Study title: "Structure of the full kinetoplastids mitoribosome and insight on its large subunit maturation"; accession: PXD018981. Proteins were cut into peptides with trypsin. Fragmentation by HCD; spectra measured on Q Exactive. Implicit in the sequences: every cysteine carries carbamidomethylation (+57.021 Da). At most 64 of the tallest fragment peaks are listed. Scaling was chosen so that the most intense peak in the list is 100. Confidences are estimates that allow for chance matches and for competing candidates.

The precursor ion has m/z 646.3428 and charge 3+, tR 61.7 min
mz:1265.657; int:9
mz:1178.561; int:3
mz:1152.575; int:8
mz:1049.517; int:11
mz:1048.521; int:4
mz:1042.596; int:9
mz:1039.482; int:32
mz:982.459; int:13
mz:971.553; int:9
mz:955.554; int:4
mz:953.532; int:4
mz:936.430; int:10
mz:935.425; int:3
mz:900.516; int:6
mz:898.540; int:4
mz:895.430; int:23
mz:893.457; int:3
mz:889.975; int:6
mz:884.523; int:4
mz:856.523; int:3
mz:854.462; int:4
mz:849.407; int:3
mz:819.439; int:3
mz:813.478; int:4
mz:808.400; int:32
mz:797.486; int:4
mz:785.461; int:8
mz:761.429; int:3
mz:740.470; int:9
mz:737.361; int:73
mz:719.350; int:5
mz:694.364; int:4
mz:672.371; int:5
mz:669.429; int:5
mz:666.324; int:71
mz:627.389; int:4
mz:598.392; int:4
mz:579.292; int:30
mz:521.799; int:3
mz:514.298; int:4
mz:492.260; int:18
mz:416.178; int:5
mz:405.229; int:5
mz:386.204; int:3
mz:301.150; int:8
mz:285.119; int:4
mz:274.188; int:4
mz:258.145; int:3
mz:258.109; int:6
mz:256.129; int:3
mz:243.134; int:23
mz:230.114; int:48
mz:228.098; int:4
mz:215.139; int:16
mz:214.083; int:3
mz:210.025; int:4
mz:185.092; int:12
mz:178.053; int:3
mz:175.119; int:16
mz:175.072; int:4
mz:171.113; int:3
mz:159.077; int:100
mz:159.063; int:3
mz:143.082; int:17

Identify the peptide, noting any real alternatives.
SAAADKKLLGSSAASSSMVR
Probability correct: 0.99

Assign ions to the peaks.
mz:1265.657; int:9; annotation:y13
mz:1178.561; int:3; annotation:unassigned
mz:1152.575; int:8; annotation:y12
mz:1049.517; int:11; annotation:unassigned
mz:1048.521; int:4; annotation:unassigned
mz:1042.596; int:9; annotation:b11
mz:1039.482; int:32; annotation:y11
mz:982.459; int:13; annotation:y10
mz:971.553; int:9; annotation:unassigned
mz:955.554; int:4; annotation:b10
mz:953.532; int:4; annotation:unassigned
mz:936.430; int:10; annotation:unassigned
mz:935.425; int:3; annotation:unassigned
mz:900.516; int:6; annotation:unassigned
mz:898.540; int:4; annotation:b9
mz:895.430; int:23; annotation:y9
mz:893.457; int:3; annotation:unassigned
mz:889.975; int:6; annotation:y18 2+
mz:884.523; int:4; annotation:unassigned
mz:856.523; int:3; annotation:unassigned
mz:854.462; int:4; annotation:y17 2+
mz:849.407; int:3; annotation:unassigned
mz:819.439; int:3; annotation:unassigned
mz:813.478; int:4; annotation:unassigned
mz:808.400; int:32; annotation:y8
mz:797.486; int:4; annotation:unassigned
mz:785.461; int:8; annotation:unassigned
mz:761.429; int:3; annotation:y15 2+
mz:740.470; int:9; annotation:unassigned
mz:737.361; int:73; annotation:y7
mz:719.350; int:5; annotation:y7-H2O
mz:694.364; int:4; annotation:unassigned
mz:672.371; int:5; annotation:b7
mz:669.429; int:5; annotation:unassigned
mz:666.324; int:71; annotation:y6
mz:627.389; int:4; annotation:unassigned
mz:598.392; int:4; annotation:unassigned
mz:579.292; int:30; annotation:y5
mz:521.799; int:3; annotation:b11 2+
mz:514.298; int:4; annotation:unassigned
mz:492.260; int:18; annotation:y4
mz:416.178; int:5; annotation:b5
mz:405.229; int:5; annotation:y3
mz:386.204; int:3; annotation:internal AADK
mz:301.150; int:8; annotation:b4
mz:285.119; int:4; annotation:unassigned
mz:274.188; int:4; annotation:y2
mz:258.145; int:3; annotation:internal LGS
mz:258.109; int:6; annotation:internal AAD
mz:256.129; int:3; annotation:unassigned
mz:243.134; int:23; annotation:unassigned
mz:230.114; int:48; annotation:b3
mz:228.098; int:4; annotation:unassigned
mz:215.139; int:16; annotation:unassigned
mz:214.083; int:3; annotation:unassigned
mz:210.025; int:4; annotation:unassigned
mz:185.092; int:12; annotation:unassigned
mz:178.053; int:3; annotation:unassigned
mz:175.119; int:16; annotation:y1
mz:175.072; int:4; annotation:internal SS
mz:171.113; int:3; annotation:internal LG
mz:159.077; int:100; annotation:b2
mz:159.063; int:3; annotation:unassigned
mz:143.082; int:17; annotation:internal AA

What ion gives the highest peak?
Ion: b2. m/z: 159.077. Corresponds to the first 2 residues (SA), charge 1+.

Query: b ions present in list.
b2, b3, b4, b5, b7, b9, b10 and b11.